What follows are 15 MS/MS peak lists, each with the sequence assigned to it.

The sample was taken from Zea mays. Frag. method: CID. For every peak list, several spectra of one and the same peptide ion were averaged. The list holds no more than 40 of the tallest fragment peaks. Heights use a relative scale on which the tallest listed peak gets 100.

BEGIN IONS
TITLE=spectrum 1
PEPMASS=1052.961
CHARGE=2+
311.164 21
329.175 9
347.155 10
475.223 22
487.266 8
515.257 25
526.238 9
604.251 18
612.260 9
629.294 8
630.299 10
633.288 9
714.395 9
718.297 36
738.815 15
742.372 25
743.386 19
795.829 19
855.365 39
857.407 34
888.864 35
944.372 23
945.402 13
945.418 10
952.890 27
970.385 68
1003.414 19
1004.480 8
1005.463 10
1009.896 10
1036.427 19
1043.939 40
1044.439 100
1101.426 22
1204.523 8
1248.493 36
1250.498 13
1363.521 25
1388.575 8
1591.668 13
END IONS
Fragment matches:
mz,ion
311.164,b3-H2O+
329.175,b3+
347.155,y3+
475.223,y4+
487.266,a4+
515.257,b4+
604.251,y5+
612.260,b5-NH3+
629.294,b5+
714.395,a6+
718.297,y6+
738.815,y12++
742.372,b6+
743.386,b6+ 13C
795.829,y13++
855.365,y7+
857.407,b7+
888.864,y14++
944.372,y15-NH3++
952.890,y15++
970.385,y8+
1003.414,y16++
1004.480,b8+
1043.939,parent-H2O++
1044.439,parent-NH3++
1101.426,y9+
1248.493,y10+
1363.521,y11+
Candidate: VTQWNLDFMDHNEQGDR
Estimated confidence: confident, 99%
Calculated monoisotopic mass: 2103.9069 Da; Explained intensity: 85%; Bond coverage: 14 of 16; Order taken from the database: G15-R17

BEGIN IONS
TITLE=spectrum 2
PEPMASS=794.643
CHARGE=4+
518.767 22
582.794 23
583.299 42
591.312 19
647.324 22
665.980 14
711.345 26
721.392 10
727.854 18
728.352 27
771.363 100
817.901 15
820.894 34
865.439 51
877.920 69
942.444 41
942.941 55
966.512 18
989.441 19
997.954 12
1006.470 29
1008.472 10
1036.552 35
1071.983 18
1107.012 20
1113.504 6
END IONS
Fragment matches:
mz,ion
582.794,b12++
711.345,b14++
721.392,b7+
727.854,y14++
728.352,y14++ 13C
771.363,y15++
817.901,b16++
820.894,y16++
865.439,b9+
877.920,y17++
942.444,y18++
942.941,y18++ 13C
997.954,y19-NH3++
1006.470,y19++
Candidate: TVGVHLNSGVAEQENVSGSVVHSDPVTEAEK
Estimated confidence: fairly confident, 90%
Calculated monoisotopic mass: 3174.5429 Da; Explained intensity: 68%; Bond coverage: 8 of 30; Order taken from the database: T1-N7, S8-G9, V10-E12, G18-K31

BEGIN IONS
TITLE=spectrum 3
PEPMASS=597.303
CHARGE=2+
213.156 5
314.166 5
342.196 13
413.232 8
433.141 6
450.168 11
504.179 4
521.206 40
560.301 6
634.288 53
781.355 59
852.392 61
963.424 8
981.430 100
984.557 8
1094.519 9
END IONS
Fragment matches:
mz,ion
213.156,b2+
314.166,internal IEA
342.196,b3+
413.232,b4+
433.141,y3-NH3+
450.168,y3+
504.179,y4-NH3+
521.206,y4+
560.301,b5+
634.288,y5+
781.355,y6+
852.392,y7+
963.424,y8-H2O+
981.430,y8+
1094.519,y9+
Candidate: VIEAFLAC[Carbamidomethyl]DR
Estimated confidence: confident, 99%
Calculated monoisotopic mass: 1192.5910 Da; Explained intensity: 98%; Bond coverage: 7 of 9; Order taken from the database: C8-R10

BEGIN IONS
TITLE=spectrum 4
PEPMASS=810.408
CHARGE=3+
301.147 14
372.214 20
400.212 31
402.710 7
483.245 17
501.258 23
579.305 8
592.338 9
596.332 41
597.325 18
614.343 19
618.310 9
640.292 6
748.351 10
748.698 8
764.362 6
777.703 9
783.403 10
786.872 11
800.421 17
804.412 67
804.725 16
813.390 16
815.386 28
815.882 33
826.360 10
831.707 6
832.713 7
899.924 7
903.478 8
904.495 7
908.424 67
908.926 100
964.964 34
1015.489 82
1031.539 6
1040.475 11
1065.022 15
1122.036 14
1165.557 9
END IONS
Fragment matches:
mz,ion
301.147,b3+
372.214,a4+
400.212,b4+
402.710,y7++
483.245,b5-H2O+
501.258,b5+
592.338,y5+
596.332,b6-H2O+
597.325,b6-H2O+ 13C
614.343,b6+
640.292,b12-H2O++
786.872,y14++
800.421,b7+
804.412,y7+
804.725,parent-NH3+++
813.390,b15++
815.386,y15++
815.882,y15++ 13C
903.478,y8+
904.495,y8+ 13C
908.424,y16++
908.926,y16++ 13C
964.964,y17++
1015.489,y18++
1031.539,y9+
1065.022,y19++
1122.036,y20++
1165.557,y21++
Candidate: VSNVTIWGN[Deamidated]HSTTQVPDFLNAK
Estimated confidence: fairly confident, 95%
Calculated monoisotopic mass: 2428.2023 Da; Explained intensity: 88%; Bond coverage: 12 of 21; From protein: Malate dehydrogenase [NADP], chloroplastic (P15719); Order taken from the database: N9-T13, P16-D17, F18-K22

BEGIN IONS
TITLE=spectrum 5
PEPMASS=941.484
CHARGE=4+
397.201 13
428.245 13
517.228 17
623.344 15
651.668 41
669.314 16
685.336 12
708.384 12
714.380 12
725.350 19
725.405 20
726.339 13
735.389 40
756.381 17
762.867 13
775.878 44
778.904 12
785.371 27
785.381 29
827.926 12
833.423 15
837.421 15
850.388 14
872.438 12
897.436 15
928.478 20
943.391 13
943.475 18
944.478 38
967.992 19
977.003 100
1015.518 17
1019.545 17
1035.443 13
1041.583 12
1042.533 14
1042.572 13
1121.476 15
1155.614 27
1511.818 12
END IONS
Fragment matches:
mz,ion
397.201,internal PLAN[Deamidated]
428.245,b4+
651.668,y18+++
725.350,b13-H2O++
735.389,y13++
775.878,b14-H2O++
778.904,y14++
897.436,b16-NH3++
928.478,y17++
944.478,y8+
967.992,y18-H2O++
977.003,y18++
1015.518,y9+
Candidate: VTVQNLC[Carbamidomethyl]SHDVTLTLEPLAN[Deamidated]SPPLFAGTYTLHPR
Estimated confidence: fairly confident, 85%
Calculated monoisotopic mass: 3761.9087 Da; Explained intensity: 48%; Bond coverage: 7 of 33; Order taken from the database: V1-Q4, N5-E16, L18-N20, P22-F25, G27-R34

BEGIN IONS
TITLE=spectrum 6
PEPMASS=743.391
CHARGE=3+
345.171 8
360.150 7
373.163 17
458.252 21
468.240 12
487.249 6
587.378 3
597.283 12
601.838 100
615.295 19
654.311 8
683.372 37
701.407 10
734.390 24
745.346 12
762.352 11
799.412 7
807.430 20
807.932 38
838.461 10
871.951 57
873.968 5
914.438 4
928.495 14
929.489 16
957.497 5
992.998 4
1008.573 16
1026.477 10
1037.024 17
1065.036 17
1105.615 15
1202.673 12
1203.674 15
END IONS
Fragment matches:
mz,ion
345.171,a4+
373.163,b4+
468.240,b5-H2O+
587.378,y5+
597.283,b6-H2O+
601.838,y11++
615.295,b6+
683.372,y12++
701.407,y6+
762.352,b7+
807.430,y14++
807.932,y14++ 13C
838.461,y7+
871.951,y15++
928.495,y16++
1008.573,y9+
1026.477,b9+
1065.036,y19++
1105.615,y10+
1202.673,y11+
1203.674,y11+ 13C
Candidate: VGDTIEFTYPPGIHNVLEVK
Estimated confidence: confident, 99%
Calculated monoisotopic mass: 2227.1525 Da; Explained intensity: 77%; Bond coverage: 12 of 19; Order taken from the database: G2-T4, G12-I13, V16-K20

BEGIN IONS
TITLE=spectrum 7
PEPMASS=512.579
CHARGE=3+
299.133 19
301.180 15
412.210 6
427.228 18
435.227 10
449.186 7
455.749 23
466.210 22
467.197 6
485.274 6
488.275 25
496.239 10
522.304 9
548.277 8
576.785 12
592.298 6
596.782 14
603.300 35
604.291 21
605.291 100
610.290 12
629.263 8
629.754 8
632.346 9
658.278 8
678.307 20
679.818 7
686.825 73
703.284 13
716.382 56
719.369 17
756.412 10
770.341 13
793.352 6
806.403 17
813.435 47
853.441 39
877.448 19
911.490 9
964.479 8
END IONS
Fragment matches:
mz,ion
299.133,a2+
427.228,y7++
488.275,y4+
548.277,y9++
576.785,y10++
596.782,y11-NH3++
603.300,y5+
605.291,y11++
678.307,y12-NH3++
686.825,y12++
716.382,y6+
853.441,y7+
964.479,y8-NH3+
Candidate: YYGGNQHIDAIER
Estimated confidence: confident, 99%
Calculated monoisotopic mass: 1534.7165 Da; Explained intensity: 56%; Bond coverage: 8 of 12; Order taken from the database: N5-Q6, A10-R13

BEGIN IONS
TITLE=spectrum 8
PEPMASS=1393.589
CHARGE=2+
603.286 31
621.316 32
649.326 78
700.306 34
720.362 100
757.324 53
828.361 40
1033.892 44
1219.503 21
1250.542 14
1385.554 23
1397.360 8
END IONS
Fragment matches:
mz,ion
649.326,b5+
700.306,y6+
720.362,b6+
757.324,y7+
828.361,y8+
1033.892,y19++
1250.542,b11+
Candidate: YWSLVAPESGC[Carbamidomethyl]PSSC[Carbamidomethyl]NYAGTYSDSK
Estimated confidence: fairly confident, 90%
Calculated monoisotopic mass: 2785.1636 Da; Explained intensity: 76%; Bond coverage: 6 of 24; Order taken from the database: Y1-V5, P7-C11, P12-Y17, T20-K25

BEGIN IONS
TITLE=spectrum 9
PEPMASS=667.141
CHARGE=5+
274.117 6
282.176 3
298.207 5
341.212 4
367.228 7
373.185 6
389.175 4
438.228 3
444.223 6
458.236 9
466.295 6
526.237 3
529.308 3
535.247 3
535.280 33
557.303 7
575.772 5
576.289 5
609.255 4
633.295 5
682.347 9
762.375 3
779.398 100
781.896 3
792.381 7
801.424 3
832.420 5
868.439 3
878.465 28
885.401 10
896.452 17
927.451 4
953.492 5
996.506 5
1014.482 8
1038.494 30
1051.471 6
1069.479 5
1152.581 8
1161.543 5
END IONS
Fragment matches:
mz,ion
526.237,b10-H2O++
535.247,b10++
575.772,b11-H2O++
781.896,y15++
792.381,y7+
832.420,y16++
885.401,b8+
896.452,y18++
996.506,y20++
1051.471,b10-H2O+
1069.479,b10+
Candidate: YLLDHGADPSVATSLGATALHHAAGIGNTELMK
Estimated confidence: fairly confident, 90%
Calculated monoisotopic mass: 3330.6667 Da; Explained intensity: 18%; Bond coverage: 7 of 32; Order taken from the database: Y1-D8, P9-S10, V11-T13, S14-L15, G16-A17, A19-I26, G27-K33

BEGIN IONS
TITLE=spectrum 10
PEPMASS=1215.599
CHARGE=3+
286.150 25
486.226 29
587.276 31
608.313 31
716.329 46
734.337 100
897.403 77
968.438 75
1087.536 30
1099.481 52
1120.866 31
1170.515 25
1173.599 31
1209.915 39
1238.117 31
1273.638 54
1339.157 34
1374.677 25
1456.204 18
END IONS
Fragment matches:
mz,ion
286.150,b2+
486.226,b4+
587.276,b5+
608.313,y12++
716.329,b6-H2O+
734.337,b6+
897.403,b7+
968.438,b8+
1087.536,y11+
1099.481,b9+
1170.515,b10+
1173.599,y22++
1209.915,parent-NH3+++
1238.117,y23++
1273.638,y24++
1339.157,y25++
1374.677,y26++
1456.204,y27++
Candidate: VWAETFYAMAENNVMFEGILLKPSMVTPGAEAK
Estimated confidence: fairly confident, 90%
Calculated monoisotopic mass: 3643.7765 Da; Explained intensity: 96%; Bond coverage: 11 of 32; Order taken from the database: V1-W2, A3-E4, N12-L21, P23-K33

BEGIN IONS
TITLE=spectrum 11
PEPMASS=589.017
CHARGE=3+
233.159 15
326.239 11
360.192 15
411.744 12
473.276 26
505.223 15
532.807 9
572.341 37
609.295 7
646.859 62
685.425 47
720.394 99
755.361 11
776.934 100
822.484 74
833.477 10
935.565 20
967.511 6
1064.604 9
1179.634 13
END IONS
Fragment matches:
mz,ion
326.239,b3+
360.192,y4+
411.744,y8++
473.276,y5+
505.223,internal FIDE
532.807,y10++
572.341,y6+
685.425,y7+
720.394,y13++
776.934,y14++
822.484,y8+
833.477,y15++
935.565,y9+
1064.604,y10+
1179.634,y11+
Candidate: VILFIDEIHLVLGAGR
Estimated confidence: confident, 99%
Calculated monoisotopic mass: 1764.0298 Da; Explained intensity: 83%; Bond coverage: 11 of 15; Order taken from the database: F4-I5, G13-R16

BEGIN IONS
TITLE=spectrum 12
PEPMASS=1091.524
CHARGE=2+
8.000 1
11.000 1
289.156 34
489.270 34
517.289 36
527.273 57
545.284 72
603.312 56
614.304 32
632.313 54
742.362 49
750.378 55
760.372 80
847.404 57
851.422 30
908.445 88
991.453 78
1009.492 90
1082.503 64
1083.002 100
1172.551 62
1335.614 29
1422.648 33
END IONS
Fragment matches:
mz,ion
289.156,y2+
489.270,y4+
517.289,a6+
527.273,b6-H2O+
545.284,b6+
603.312,y5+
614.304,b7-H2O+
632.313,b7+
742.362,b9-H2O+
750.378,y6+
760.372,b9+
847.404,b10+
851.422,y7+
908.445,y8+
991.453,y19++
1009.492,y9+
1082.503,parent-H2O++
1083.002,parent-NH3++
1172.551,y10+
1335.614,y11+
1422.648,y12+
Candidate: TVSSGISGASYYTGTFNTVNR
Estimated confidence: confident, 99%
Calculated monoisotopic mass: 2181.0338 Da; Explained intensity: 100%; Bond coverage: 13 of 20; Order taken from the database: T1-V2, S3-I6, G8-A9, T18-V19, N20-R21

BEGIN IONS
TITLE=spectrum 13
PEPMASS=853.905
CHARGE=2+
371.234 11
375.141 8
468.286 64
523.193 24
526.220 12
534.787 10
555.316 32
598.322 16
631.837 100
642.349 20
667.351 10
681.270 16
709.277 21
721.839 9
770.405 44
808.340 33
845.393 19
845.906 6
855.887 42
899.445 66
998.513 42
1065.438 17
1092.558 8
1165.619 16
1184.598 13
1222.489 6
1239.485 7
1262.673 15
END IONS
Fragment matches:
mz,ion
371.234,y3+
468.286,y4+
523.193,b4+
555.316,y5+
642.349,y6+
681.270,a5+
709.277,b5+
721.839,y12++
770.405,y7+
808.340,b6+
899.445,y8+
998.513,y9+
1065.438,b8+
1184.598,y10+
Candidate: YTEEWVEQSSPPVR
Estimated confidence: confident, 99%
Calculated monoisotopic mass: 1705.7948 Da; Explained intensity: 60%; Bond coverage: 9 of 13; Order taken from the database: Y1-T2, P12-R14

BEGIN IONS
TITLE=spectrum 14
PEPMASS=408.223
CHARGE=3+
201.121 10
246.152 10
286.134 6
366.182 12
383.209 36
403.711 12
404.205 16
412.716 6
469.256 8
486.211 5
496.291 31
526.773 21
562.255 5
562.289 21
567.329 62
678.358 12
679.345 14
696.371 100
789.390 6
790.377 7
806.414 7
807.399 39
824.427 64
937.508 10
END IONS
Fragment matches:
mz,ion
246.152,y2+
286.134,b3+
366.182,y3-NH3+
383.209,y3+
403.711,y7-H2O++
404.205,y7-NH3++
412.716,y7++
469.256,y8++
486.211,internal DLQE
496.291,y4+
526.773,y9++
562.289,y10++
567.329,y5+
678.358,y6-H2O+
679.345,y6-NH3+
696.371,y6+
806.414,y7-H2O+
807.399,y7-NH3+
824.427,y7+
937.508,y8+
Candidate: VADLQEAIHAR
Estimated confidence: confident, 99%
Calculated monoisotopic mass: 1221.6466 Da; Explained intensity: 95%; Bond coverage: 9 of 10; Order taken from the database: A10-R11

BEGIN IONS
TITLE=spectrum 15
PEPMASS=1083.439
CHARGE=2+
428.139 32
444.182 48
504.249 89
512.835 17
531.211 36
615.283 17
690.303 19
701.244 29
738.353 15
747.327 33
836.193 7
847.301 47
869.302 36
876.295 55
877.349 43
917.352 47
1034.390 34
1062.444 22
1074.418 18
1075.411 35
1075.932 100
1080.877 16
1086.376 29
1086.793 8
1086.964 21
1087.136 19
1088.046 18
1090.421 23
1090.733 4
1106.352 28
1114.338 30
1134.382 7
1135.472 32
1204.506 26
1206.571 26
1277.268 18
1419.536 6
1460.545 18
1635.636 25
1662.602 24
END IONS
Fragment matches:
mz,ion
444.182,b3+
504.249,y6+
531.211,b4+
615.283,y7-H2O+
690.303,y8+
747.327,y9+
917.352,y20-NH3++
1062.444,y12+
1074.418,parent-H2O++
1086.376,b10-H2O+
1204.506,y14+
1419.536,b13+
1635.636,y18+
1662.602,b16+
Candidate: WEQSNDDSAANNSGGEGGTGGR
Estimated confidence: fairly confident, 90%
Calculated monoisotopic mass: 2164.8642 Da; Explained intensity: 38%; Bond coverage: 7 of 21; Order taken from the database: W1-Q3, N5-S8, N11-S13, G15-E16, G17-R22